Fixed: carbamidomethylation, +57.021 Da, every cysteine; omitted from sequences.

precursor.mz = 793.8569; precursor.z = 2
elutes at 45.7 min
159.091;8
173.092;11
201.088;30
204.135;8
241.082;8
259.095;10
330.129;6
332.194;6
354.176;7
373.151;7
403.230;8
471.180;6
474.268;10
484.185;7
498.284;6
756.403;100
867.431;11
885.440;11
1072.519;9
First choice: AEEEGWEPGQAAQGK
Conf.: 99%
Other possibilities: none
Elemental formula: C67H99N19O26; Monoisotopic mass: 1585.7009 Da; Explained intensity: 89%; Backbone bonds with an ion: 8 of 14; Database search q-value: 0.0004; Protein match: Uncharacterized protein (THAPSDRAFT_22547, B8C1S0); Residues: 116-130; Measured neutral mass: 1585.699 Da; Order not fixed by the main ion series: A1-E2, E4-W6, P8-Q10, G14-K15
Assignments: 756.403 = y8; 201.088 = b2; 885.440 = y9; 173.092 = a2; 867.431 = y9-H2O; 259.095 = internal EE; 474.268 = y5; 241.082 = internal EE-H2O; 204.135 = y2; 159.091 = imm W; 403.230 = y4; 373.151 = internal EGW; 354.176 = internal PGQA; 330.129 = b3; 332.194 = y3

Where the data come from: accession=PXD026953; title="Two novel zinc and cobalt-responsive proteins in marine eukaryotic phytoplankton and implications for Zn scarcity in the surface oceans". The digest was prepared with trypsin. These spectra were measured on Q Exactive.